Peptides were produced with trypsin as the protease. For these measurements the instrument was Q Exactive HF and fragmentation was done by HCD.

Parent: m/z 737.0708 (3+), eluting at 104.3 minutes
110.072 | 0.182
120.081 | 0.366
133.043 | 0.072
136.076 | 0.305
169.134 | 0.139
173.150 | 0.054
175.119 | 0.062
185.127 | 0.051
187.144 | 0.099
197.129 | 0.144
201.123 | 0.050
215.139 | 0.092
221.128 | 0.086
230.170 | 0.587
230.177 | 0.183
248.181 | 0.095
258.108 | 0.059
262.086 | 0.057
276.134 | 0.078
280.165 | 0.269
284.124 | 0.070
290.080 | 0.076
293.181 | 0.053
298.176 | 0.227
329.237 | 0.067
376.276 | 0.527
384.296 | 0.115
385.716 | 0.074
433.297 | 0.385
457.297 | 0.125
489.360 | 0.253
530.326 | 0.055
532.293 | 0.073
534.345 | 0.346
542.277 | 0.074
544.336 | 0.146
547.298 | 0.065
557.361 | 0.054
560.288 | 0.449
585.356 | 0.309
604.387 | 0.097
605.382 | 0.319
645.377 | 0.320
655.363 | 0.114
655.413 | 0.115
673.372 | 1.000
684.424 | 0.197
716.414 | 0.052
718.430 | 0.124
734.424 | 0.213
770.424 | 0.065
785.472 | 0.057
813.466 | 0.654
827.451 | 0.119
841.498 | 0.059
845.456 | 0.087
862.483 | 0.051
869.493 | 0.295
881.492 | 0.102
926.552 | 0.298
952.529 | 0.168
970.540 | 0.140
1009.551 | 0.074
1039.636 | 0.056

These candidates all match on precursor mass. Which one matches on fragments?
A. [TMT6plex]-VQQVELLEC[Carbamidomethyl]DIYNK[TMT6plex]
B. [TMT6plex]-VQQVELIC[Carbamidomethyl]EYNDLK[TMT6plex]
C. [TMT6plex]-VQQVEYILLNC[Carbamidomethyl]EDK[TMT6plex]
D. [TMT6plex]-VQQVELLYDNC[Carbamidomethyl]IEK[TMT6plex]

[TMT6plex]-VQQVELIC[Carbamidomethyl]EYNDLK[TMT6plex], choice B.

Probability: 99%
Fragment annotation:
m/z 813.47: b5
m/z 230.17: whole tag
m/z 376.28: y1
m/z 585.36: b3
m/z 136.08: immonium Y
m/z 926.55: b6
m/z 489.36: y2
m/z 684.42: b4
m/z 457.30: b2
m/z 718.43: y4
m/z 881.49: y5
m/z 604.39: y3
m/z 133.04: immonium C(cam)
m/z 329.24: b1
m/z 785.47: a5
m/z 1039.64: b7
m/z 557.36: a3